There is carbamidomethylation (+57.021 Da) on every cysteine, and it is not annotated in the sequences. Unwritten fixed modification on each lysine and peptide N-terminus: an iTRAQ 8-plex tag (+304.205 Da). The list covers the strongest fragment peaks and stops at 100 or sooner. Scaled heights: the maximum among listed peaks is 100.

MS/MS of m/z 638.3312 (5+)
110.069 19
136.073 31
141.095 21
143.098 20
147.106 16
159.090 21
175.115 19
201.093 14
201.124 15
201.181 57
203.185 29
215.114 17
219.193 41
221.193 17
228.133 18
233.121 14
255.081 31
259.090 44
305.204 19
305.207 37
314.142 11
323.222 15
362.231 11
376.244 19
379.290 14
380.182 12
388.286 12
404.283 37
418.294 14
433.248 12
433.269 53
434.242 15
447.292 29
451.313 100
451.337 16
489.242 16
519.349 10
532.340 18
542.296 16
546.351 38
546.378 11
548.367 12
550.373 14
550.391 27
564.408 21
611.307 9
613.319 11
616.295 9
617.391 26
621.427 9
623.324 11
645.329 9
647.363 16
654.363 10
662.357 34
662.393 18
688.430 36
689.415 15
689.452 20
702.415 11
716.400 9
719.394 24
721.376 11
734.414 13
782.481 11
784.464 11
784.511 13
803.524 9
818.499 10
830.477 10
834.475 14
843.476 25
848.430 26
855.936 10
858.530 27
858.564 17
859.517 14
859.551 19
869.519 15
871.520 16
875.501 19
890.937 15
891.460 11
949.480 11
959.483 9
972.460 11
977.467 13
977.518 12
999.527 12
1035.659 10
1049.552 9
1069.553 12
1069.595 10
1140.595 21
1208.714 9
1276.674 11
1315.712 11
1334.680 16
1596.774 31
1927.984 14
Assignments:
  662.357 y5
  1069.553 y9
  1140.595 y10
  1334.680 y12
  1596.774 y14
  890.937 y16++
  1927.984 y17
  1049.552 y19++
  433.269 b1
  532.340 b2
  647.363 b3
  848.430 b5
  977.467 b6
  434.242 y3-NH3
  645.329 y5-NH3
  716.400 b4-H2O
  959.483 b6-H2O
  110.069 Imm-H
  136.073 Imm-Y
Proposed peptides:
#1 QVDSNELGLFAIFDGHAGHNVPNYLR	99%
Mods: only the fixed ones; Calculated monoisotopic mass: 3186.6153 Da; Bond coverage: 13 of 25; Neutral mass: 3186.620 Da; Residues the ladder does not order: S4-N5, G8-L9, A11-I12, F13-D14, G15-H16, G18-V21, P22-R26

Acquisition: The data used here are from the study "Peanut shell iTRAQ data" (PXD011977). The specimen is from Arachis hypogaea. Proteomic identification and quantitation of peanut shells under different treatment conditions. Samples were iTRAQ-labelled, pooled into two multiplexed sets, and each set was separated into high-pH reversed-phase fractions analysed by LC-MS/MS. Conditions of this sample: run type: fraction series; material: shell; extract: high-pH reversed-phase peptide fraction; itraq channels: mixed treatment conditions. Proteins were proteolysed with trypsin. Acquired on TripleTOF 5600.